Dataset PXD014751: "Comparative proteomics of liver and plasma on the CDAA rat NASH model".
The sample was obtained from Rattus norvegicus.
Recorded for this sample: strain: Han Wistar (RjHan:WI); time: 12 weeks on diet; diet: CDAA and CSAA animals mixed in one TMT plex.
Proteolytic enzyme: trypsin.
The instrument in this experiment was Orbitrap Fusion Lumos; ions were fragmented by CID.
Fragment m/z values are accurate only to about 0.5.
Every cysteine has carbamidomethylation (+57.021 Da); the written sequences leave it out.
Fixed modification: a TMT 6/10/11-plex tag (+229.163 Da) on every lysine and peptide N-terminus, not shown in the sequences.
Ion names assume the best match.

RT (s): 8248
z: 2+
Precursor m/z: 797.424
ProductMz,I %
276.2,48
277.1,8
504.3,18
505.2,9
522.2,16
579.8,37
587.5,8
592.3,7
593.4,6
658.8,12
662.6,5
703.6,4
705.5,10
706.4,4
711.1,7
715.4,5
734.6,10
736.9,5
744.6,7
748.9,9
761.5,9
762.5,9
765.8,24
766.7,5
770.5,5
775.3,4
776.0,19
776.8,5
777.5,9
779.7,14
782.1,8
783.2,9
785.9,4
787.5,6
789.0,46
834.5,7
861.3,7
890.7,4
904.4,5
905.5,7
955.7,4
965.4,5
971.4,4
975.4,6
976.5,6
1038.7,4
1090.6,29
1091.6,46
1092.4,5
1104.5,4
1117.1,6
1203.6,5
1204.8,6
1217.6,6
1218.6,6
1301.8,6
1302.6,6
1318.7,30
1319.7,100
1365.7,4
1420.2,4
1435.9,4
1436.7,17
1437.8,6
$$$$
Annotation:
y(2): 276.2
y(4): 504.3
y(7): 761.5
y(11): 1217.6
b(3): 592.3
b(4): 705.5
b(6): 904.4
b(8): 1090.6
b(9): 1203.6
b(10): 1318.7
b(10)-NH3: 1301.8
b(4) isotope: 706.4
b(10)-NH3 isotope: 1302.6
Best hit: FNTIQAADIDTR (firm)
Modified residues: only the fixed ones
Molecular formula: C66[13C]4H113N18[15N]O23
Bond coverage: 8 of 11
Source protein: Actin-related protein 2 (Actr2, Q5M7U6)
Location: 283-294
Species: Rattus norvegicus
Measured neutral mass: 1592.833 Da
Residues whose order the peaks leave open: N2-T3, A7-D8, T11-R12